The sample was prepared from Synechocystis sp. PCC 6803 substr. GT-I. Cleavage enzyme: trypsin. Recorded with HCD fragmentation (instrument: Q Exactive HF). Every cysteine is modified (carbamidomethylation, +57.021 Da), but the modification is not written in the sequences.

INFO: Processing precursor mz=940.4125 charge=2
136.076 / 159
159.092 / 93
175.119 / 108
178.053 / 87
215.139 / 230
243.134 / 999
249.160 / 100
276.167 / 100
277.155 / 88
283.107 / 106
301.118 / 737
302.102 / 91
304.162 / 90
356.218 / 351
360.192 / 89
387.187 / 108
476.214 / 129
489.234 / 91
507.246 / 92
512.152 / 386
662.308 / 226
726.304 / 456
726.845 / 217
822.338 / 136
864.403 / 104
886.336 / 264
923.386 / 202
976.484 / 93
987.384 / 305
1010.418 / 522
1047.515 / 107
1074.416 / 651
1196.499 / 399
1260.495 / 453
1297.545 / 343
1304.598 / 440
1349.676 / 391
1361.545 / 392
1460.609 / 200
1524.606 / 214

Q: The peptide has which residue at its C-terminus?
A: The residue is arginine (R).

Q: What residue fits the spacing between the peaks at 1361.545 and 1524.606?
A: The distance between the peaks is 163.061, which fits the residue mass of tyrosine (Y), 163.063.

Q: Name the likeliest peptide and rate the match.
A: IEIYTWSTCPFCM(ox)R
Certainty: firm, 99%

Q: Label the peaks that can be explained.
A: 136.08: imm(Y) | 159.09: imm(W) | 175.12: y1 | 215.14: a2 | 243.13: b2 | 249.16: int(IY-CO) | 277.16: int(IY) | 356.22: b3 | 476.21: int(TWST) | 507.25: int(EIYT) | 662.31: y5-CH4SO | 726.30: y5 | 822.34: y6-CH4SO | 886.34: y6 | 923.39: y7-CH4SO | 976.48: b8-H2O | 987.38: y7 | 1010.42: y8-CH4SO | 1074.42: y8 | 1196.50: y9-CH4SO | 1260.50: y9 | 1297.55: y10-CH4SO | 1361.55: y10 | 1460.61: y11-CH4SO | 1524.61: y11